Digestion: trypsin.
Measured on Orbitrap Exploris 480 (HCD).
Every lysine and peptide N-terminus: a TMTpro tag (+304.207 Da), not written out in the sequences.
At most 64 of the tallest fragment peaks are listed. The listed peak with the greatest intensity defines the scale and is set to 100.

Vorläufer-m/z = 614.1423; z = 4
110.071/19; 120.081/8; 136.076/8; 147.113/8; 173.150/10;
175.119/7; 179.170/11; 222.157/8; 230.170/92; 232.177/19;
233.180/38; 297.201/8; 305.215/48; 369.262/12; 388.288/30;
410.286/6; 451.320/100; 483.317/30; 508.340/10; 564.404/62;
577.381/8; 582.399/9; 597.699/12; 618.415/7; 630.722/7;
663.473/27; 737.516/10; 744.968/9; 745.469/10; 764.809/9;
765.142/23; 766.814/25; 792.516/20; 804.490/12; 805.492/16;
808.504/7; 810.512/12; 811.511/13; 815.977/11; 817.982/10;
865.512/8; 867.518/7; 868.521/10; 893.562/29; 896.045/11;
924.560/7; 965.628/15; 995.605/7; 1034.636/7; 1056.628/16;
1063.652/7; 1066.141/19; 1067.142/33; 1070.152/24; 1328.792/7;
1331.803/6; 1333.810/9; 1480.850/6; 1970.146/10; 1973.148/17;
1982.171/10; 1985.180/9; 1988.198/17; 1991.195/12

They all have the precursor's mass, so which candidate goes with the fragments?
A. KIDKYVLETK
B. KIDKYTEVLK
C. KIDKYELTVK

The answer is B, KIDKYTEVLK. Count of matched b and y ions: 8 for A, 14 for B and 8 for C.

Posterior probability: 0.99
Fragment annotation: 136.076 imm. Y, 305.215 whole tag, 369.262 b(1)^2, 451.320 y(1), 483.317 b(3)^2, 564.404 y(2), 597.699 b(7)^3, 630.722 b(8)^3, 663.473 y(3), 737.516 b(1), 744.968 y(7)^2, 745.469 y(7)^2 13C, 792.516 y(4), 893.562 y(5), 896.045 b(7)^2, 965.628 b(3), 1056.628 y(6)